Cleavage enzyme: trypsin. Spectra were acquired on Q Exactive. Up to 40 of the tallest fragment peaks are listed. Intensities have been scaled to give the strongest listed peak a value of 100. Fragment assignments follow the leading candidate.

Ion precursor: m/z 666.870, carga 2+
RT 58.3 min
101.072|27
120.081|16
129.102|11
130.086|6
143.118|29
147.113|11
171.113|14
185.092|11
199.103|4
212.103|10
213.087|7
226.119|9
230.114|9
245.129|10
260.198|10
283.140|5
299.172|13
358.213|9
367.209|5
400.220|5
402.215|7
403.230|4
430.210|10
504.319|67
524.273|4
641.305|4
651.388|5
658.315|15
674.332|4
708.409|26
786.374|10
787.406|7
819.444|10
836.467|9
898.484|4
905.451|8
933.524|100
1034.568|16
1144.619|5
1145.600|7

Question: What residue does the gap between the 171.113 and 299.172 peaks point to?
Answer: Delta = 128.059; match: glutamine (Q) (residue mass 128.059).

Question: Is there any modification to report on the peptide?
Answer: Nope.

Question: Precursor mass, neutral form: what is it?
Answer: 1331.725 Da = 2 × (m/z − 1.00728).

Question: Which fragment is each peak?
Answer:
147.113 y1
260.198 y2
504.319 y4
651.388 y5
708.409 y6
836.467 y7
933.524 y8
1034.568 y9
171.113 b2
299.172 b3
400.220 b4
129.102 y1-H2O
130.086 y1-NH3
819.444 y7-NH3
1144.619 y10-H2O
1145.600 y10-NH3
143.118 a2
212.103 internal QT-H2O
226.119 internal PQ
230.114 internal QT
245.129 internal FP
283.140 internal PQG
358.213 internal PFL
430.210 internal PQGF
674.332 internal PQGFPF
101.072 Q immonium
120.081 F immonium

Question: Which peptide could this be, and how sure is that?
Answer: AVQTPQGFPFLK
Match confidence: 99%

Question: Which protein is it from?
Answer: 2-C-methyl-D-erythritol 4-phosphate cytidylyltransferase (FUT82_12315, A0A0B7GS23, Treponema phagedenis), residues 171 to 182.

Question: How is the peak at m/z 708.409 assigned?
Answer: The peak at m/z 708.409 is y6: the last 6 residues (GFPFLK), charge 1+.